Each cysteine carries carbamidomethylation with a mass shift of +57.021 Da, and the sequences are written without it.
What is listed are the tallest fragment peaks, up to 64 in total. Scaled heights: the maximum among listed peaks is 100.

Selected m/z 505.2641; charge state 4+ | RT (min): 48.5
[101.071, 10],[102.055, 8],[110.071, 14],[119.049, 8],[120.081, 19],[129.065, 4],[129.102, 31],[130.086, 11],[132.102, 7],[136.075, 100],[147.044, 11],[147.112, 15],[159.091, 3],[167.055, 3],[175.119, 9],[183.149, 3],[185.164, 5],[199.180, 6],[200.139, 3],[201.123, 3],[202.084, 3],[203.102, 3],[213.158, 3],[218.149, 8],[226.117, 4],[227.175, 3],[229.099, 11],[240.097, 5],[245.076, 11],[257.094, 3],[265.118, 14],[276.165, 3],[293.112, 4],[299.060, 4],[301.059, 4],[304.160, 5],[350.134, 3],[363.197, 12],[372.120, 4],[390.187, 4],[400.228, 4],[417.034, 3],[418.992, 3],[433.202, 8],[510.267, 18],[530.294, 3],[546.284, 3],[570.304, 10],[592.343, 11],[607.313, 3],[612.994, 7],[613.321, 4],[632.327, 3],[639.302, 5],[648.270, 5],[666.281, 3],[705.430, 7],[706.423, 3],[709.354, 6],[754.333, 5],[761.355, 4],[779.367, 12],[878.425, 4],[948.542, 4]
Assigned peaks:
ion	m/z
y1 +K	147.112
y2 +A	218.149
y5 +FQV	592.343
y6 +L	705.430
y8 +DK	948.542
b2 +YE	293.112
y1-H2O	129.102
y1-NH3	130.086
y2-H2O	200.139
y2-NH3	201.123
y9-NH3 2+	530.294
a2	265.118
imm. Q	101.071
imm. E	102.055
imm. H	110.071
imm. F	120.081
imm. Y	136.075
Candidates, best first:
- YEQEHAAIQDKLFQVAK, probable
Calculated monoisotopic mass: 2017.0269 Da | Bonds covered: 6 of 16 | Source protein: MICOS complex subunit MIC25 (CHCHD6, Q9BRQ6) | Residues: 90-106 | Protein's organism: Homo sapiens | Precursor neutral mass: 2017.027 Da

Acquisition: Organism: Homo sapiens. Experimental condition: material: ejaculated spermatozoa. Digested with trypsin. Fragment ions were generated by HCD.